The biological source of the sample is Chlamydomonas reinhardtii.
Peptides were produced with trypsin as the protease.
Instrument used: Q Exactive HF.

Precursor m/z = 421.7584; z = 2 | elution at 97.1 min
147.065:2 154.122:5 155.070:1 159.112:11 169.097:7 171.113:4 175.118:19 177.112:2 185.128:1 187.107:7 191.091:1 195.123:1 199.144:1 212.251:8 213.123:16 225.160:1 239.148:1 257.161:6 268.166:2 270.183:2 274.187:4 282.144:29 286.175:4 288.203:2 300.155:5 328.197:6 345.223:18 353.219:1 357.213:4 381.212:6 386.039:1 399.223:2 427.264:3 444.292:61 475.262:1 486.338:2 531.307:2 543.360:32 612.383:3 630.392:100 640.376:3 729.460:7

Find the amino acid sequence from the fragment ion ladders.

The neutral mass is 841.502 Da for the 2+ precursor at m/z 421.7584.

y ladder, read from the C-terminal end, beginning with water plus a proton (19.018):
y1 175.118: +156.100 = R
y2 274.187: +99.069 = V
y3 345.223: +71.036 = A
y4 444.292: +99.069 = V
y5 543.360: +99.068 = V
y6 630.392: +87.032 = S
y7 729.460: +99.068 = V
From the last y ion to the whole peptide (MH+): 113.05 = A with the terminal +42.01

Here is the b series, read from the N-terminus and starting from a proton (1.007):
b ion 213.123: +212.116 = a stretch that the mass alone does not identify
b ion 300.155: +87.032 = S
b ion 399.223: +99.068 = V

Answer: the peptide is [Acetyl]-AVSVVAVR, with calculated mass 841.502 Da.

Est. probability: 99%
Fragment annotation: 175.118 (y(1)); 274.187 (y(2)); 345.223 (y(3)); 444.292 (y(4)); 543.360 (y(5)); 630.392 (y(6)); 729.460 (y(7)); 213.123 (b(2)); 300.155 (b(3)); 399.223 (b(4)); 257.161 (y(2)-NH3); 328.197 (y(3)-NH3); 427.264 (y(4)-NH3); 612.383 (y(6)-H2O); 282.144 (b(3)-H2O); 381.212 (b(4)-H2O); 185.128 (a(2)); 159.112 (internal VS-CO); 169.097 (internal VS-H2O); 171.113 (internal VA); 187.107 (internal VS); 199.144 (internal VV); 268.166 (internal VSV-H2O); 270.183 (internal VVA); 286.175 (internal VSV); 357.213 (internal SVVA)